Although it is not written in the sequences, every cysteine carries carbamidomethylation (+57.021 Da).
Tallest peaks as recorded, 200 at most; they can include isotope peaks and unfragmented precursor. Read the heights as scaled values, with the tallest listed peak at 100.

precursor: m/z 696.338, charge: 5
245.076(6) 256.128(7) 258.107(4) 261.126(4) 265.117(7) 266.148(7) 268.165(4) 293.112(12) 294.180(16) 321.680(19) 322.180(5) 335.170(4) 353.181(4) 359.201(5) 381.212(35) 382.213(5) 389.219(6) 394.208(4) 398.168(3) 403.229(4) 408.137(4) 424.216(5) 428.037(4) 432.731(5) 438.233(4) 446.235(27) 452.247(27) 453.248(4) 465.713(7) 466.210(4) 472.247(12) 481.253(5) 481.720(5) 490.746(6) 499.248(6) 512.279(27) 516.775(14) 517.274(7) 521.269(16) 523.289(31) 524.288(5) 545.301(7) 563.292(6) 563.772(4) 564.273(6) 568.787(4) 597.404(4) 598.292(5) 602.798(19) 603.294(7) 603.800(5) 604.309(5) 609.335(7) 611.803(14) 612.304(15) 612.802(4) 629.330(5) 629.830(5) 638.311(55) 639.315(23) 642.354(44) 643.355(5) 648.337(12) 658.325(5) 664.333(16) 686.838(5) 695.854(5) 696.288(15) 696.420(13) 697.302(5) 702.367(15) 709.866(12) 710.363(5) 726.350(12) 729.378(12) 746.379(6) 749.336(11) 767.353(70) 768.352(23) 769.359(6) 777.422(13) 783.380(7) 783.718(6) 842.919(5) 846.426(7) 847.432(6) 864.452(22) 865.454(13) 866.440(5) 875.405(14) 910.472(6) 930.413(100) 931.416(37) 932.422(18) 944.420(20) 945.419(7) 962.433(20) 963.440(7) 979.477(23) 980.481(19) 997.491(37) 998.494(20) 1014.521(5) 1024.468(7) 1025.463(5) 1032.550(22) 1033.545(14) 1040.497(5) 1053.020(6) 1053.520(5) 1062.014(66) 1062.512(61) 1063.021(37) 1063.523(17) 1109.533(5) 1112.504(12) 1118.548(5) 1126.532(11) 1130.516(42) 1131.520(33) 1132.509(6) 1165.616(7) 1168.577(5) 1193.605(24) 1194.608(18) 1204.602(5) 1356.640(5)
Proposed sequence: AKTQT[Phospho]PPASPAPQPTEERLPSSPVYEDAASFK
How sure: leaning
Lower-ranked matches: AKT[Phospho]QTPPASPAPQPTEERLPSSPVYEDAASFK - doubtful
Measured neutral mass: 3476.654 Da
Annotated peaks for the first candidate:
930.413  y8
767.353  y7
1062.014  y19(2+)
1062.512  y19(2+)+i
638.311  y6
1130.516  b11
1063.021  y19(2+)+2i
931.416  y8+i
381.212  y3
1131.520  b11+i
523.289  y5
512.279  b5-H3PO4
452.247  y4
639.315  y6+i
768.352  y7+i
1032.550  b11-H3PO4
864.452  b9-H3PO4
962.433  b9
944.420  b9-H2O
932.422  y8+2i
1063.523  y19(2+)+3i
294.180  y2
521.269  int PPASPA
875.405  b8
1033.545  b11-H3PO4+i
516.775  b11-H3PO4(2+)
777.422  b8-H3PO4
865.454  b9-H3PO4+i
1112.504  b11-H2O
293.112  int YE
1126.532  y10
749.336  y7-H2O
783.380  y21(3+)
265.117  int YE-CO
609.335  b6-H3PO4
517.274  b11-H3PO4(2+)+i
465.713  y8(2+)
266.148  int PPA
963.440  b9+i
945.419  b9-H2O+i
256.128  int PAS
769.359  y7+2i
1053.020  y19-H2O(2+)
389.219  b8-H3PO4(2+)
245.076  int ED
783.718  y21(3+)+i
524.288  y5+i
598.292  y11-H2O(2+)
424.216  int PQPT
629.330  b13-H3PO4(2+)
1053.520  y19-H2O(2+)+i
629.830  b13-H3PO4(2+)+i
382.213  y3+i
432.731  b9-H3PO4(2+)
481.253  b10-H3PO4(2+)
481.720  b9(2+)
353.181  int PPAS
258.107  int DAA
394.208  int PAPQ
408.137  int YED
453.248  y4+i
563.772  y10(2+)
466.210  y8(2+)+i

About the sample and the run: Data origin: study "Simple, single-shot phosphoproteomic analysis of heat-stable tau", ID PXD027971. Species listed for the study: Macaca mulatta and Rattus norvegicus. Conditions of this sample: material: dorsolateral prefrontal cortex; time: 15.5 years of age; age group: young; extract: heat-stable fraction, TiO2 phosphopeptide enrichment. Proteins were subjected to digestion with trypsin. These spectra were measured on Q Exactive.